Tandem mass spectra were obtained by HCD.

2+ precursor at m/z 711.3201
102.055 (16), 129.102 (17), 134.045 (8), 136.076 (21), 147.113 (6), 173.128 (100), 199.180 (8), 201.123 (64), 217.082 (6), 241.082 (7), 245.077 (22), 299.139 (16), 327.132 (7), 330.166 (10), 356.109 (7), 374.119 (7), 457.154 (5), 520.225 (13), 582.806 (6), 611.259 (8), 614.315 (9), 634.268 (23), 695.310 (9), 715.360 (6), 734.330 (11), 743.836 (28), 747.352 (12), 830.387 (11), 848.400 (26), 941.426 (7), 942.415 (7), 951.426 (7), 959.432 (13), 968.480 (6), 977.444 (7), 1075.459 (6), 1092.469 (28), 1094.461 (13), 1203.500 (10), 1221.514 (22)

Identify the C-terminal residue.
D (aspartate).

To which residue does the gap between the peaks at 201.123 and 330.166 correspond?
With a residue mass of 129.043, glutamate (E) matches the gap of 129.043.

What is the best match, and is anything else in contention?
SLEN(+0.98)ETLNKEED
How sure: 0.99
Could also be: none

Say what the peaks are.
134.045 y1, 520.225 y4, 634.268 y5, 747.352 y6, 848.400 y7, 977.444 y8, 1092.469 y9, 1221.514 y10, 611.259 y10^2, 201.123 b2, 330.166 b3, 245.077 y2-H2O, 374.119 y3-H2O, 830.387 y7-H2O, 959.432 y8-H2O, 1203.500 y10-H2O, 173.128 a2, 102.055 immonium E

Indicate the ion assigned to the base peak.
Ion: a2. m/z: 173.128. Corresponds to the first 2 residues (SL), charge 1+, minus CO.

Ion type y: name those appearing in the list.
y1, y4, y5, y6, y7, y8, y9 and y10.

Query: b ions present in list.
b2 and b3.

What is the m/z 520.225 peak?
mz=520.225; ion=y4; description=the last 4 residues (KEED), charge 1+